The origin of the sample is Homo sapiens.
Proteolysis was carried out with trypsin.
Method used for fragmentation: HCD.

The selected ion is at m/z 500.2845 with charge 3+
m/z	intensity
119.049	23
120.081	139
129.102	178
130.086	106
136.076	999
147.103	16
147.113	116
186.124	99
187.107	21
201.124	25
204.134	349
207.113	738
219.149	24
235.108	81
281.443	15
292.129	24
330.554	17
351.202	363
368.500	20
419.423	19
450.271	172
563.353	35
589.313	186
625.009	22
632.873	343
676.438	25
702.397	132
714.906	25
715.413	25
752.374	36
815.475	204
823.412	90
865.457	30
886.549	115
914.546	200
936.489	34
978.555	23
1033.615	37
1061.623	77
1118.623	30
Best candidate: AYGIRFDIIVFGK
Probability: 0.99
Mass error: -1.8 ppm
Source protein: P2X purinoceptor 4 (P2RX4, Q99571)
Position in protein: 314-326
Protein's organism: Homo sapiens
Measured neutral mass: 1497.832 Da
Fragment annotation:
  147.113 y1+
  204.134 y2+
  351.202 y3+
  450.271 y4+
  563.353 y5+
  676.438 y6+
  632.873 y11++
  235.108 b2+
  292.129 b3+
  823.412 b7+
  936.489 b8+
  129.102 y1-H2O+
  130.086 y1-NH3+
  186.124 y2-H2O+
  187.107 y2-NH3+
  207.113 a2+
  120.081 immonium F
  136.076 immonium Y